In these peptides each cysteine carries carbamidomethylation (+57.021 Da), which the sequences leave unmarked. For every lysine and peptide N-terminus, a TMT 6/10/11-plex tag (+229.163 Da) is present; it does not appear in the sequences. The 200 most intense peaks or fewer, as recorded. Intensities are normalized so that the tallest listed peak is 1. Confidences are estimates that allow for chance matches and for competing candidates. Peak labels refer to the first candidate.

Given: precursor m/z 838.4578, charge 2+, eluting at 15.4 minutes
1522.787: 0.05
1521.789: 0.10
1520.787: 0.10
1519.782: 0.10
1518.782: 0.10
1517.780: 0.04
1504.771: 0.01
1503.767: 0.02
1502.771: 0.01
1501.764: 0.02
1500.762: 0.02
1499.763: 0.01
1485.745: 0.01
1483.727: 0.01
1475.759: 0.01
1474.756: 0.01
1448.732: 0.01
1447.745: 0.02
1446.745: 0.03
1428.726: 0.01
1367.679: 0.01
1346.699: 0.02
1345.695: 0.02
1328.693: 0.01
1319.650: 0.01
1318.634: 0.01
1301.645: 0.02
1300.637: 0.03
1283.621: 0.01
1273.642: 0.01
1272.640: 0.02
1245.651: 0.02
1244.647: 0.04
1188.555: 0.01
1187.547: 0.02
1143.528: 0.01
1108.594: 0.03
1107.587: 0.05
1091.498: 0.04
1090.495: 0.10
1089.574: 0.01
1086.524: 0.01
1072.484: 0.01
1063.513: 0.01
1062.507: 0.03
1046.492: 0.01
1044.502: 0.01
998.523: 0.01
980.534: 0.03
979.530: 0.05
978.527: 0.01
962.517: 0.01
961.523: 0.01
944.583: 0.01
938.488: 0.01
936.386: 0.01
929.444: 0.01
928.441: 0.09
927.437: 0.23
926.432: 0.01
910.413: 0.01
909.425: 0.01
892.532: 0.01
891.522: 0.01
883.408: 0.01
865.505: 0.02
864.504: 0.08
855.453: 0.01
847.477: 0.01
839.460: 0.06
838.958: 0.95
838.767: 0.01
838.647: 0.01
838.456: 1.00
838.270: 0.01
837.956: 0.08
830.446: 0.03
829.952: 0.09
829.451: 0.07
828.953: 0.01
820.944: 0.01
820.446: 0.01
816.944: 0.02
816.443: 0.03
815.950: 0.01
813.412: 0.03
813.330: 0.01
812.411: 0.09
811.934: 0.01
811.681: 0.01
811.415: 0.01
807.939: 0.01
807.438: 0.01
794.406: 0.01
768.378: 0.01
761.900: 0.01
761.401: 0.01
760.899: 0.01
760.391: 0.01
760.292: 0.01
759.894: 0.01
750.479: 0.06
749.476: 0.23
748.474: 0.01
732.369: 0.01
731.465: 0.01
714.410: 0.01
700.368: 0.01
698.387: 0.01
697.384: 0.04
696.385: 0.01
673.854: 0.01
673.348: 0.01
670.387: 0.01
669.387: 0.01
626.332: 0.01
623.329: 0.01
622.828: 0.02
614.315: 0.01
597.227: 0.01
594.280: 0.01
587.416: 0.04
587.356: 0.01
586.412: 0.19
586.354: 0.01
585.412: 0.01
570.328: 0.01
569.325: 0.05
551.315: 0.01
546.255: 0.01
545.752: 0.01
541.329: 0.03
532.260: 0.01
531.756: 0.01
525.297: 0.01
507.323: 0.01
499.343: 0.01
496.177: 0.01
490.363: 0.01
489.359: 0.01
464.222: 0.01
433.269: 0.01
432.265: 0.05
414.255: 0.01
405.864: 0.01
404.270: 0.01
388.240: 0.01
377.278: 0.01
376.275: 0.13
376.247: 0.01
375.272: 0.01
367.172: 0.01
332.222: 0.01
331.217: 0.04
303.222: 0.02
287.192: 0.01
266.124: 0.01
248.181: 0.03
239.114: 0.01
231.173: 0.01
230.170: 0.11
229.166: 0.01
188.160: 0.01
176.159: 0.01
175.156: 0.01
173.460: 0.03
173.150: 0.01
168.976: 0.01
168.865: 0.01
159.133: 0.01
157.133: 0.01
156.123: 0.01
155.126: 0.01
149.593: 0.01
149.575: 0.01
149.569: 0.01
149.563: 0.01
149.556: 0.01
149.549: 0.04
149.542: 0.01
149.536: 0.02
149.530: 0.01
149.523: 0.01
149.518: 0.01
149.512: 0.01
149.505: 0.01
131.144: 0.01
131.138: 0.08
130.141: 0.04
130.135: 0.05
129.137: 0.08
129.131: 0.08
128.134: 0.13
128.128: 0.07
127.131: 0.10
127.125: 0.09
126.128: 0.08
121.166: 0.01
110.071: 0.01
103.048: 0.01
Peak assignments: [(376.28, "y1"), (489.36, "y2"), (586.41, "y3"), (749.48, "y4"), (864.50, "y5"), (979.53, "y6"), (1107.59, "y7"), (1244.65, "y8"), (622.83, "y8^2"), (1345.70, "y9"), (673.35, "y9^2"), (331.22, "b1"), (432.27, "b2"), (569.33, "b3"), (697.38, "b4"), (812.41, "b5"), (927.44, "b6"), (464.22, "b6^2"), (1090.50, "b7"), (545.75, "b7^2"), (1187.55, "b8"), (594.28, "b8^2"), (1300.64, "b9"), (731.47, "y4-H2O"), (847.48, "y5-NH3"), (961.52, "y6-H2O"), (1089.57, "y7-H2O"), (614.32, "y8-NH3^2"), (414.26, "b2-H2O"), (551.32, "b3-H2O"), (794.41, "b5-H2O"), (909.43, "b6-H2O"), (910.41, "b6-NH3"), (1072.48, "b7-H2O"), (1283.62, "b9-NH3"), (303.22, "a1"), (404.27, "a2"), (541.33, "a3"), (669.39, "a4"), (1062.51, "a7"), (1272.64, "a9"), (829.45, "parent-H2O^2"), (838.46, "parent^2"), (239.11, "internal TH"), (266.12, "internal HQ"), (367.17, "internal THQ"), (496.18, "internal HQDD"), (110.07, "Imm-H"), (230.17, "cleaved tag"), (126.13, "reporter"), (127.13, "reporter"), (127.13, "reporter"), (128.13, "reporter"), (128.13, "reporter"), (129.13, "reporter"), (129.14, "reporter"), (130.14, "reporter"), (130.14, "reporter"), (131.14, "reporter"), (131.14, "reporter"), (231.17, "cleaved tag M+1"), (332.22, "b1 M+1"), (377.28, "y1 M+1"), (433.27, "b2 M+1"), (490.36, "y2 M+1"), (546.26, "b7^2 M+1"), (570.33, "b3 M+1"), (587.42, "y3 M+1"), (623.33, "y8^2 M+1"), (670.39, "a4 M+1"), (673.85, "y9^2 M+1"), (698.39, "b4 M+1"), (750.48, "y4 M+1"), (813.41, "b5 M+1"), (829.95, "parent-H2O^2 M+1"), (830.45, "parent-H2O^2 M+2"), (838.96, "parent^2 M+1"), (839.46, "parent^2 M+2"), (865.51, "y5 M+1"), (928.44, "b6 M+1"), (929.44, "b6 M+2"), (980.53, "y6 M+1"), (1063.51, "a7 M+1"), (1091.50, "b7 M+1"), (1108.59, "y7 M+1"), (1188.56, "b8 M+1"), (1245.65, "y8 M+1"), (1273.64, "a9 M+1"), (1301.65, "b9 M+1"), (1346.70, "y9 M+1")]
First choice: TTHQDDYPIK - almost certain
PTMs: only the fixed ones
Elemental formula: C69[13C]8H120N16[15N]2O23
Calculated monoisotopic mass: 1674.8983 Da
Mass error: +1.6 ppm
Explained intensity: 79%
Cleavages seen: 9 of 9
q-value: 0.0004
From protein: Stabilizer of axonemal microtubules 1 (SAXO1, Q8IYX7)
Observed mass: 1674.901 Da
Stretches of unproven order: none

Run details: Sample species: Homo sapiens. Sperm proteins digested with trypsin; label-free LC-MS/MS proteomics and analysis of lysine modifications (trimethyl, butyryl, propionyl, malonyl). The digestion used trypsin. Spectra from Orbitrap Fusion, fragmentation method HCD.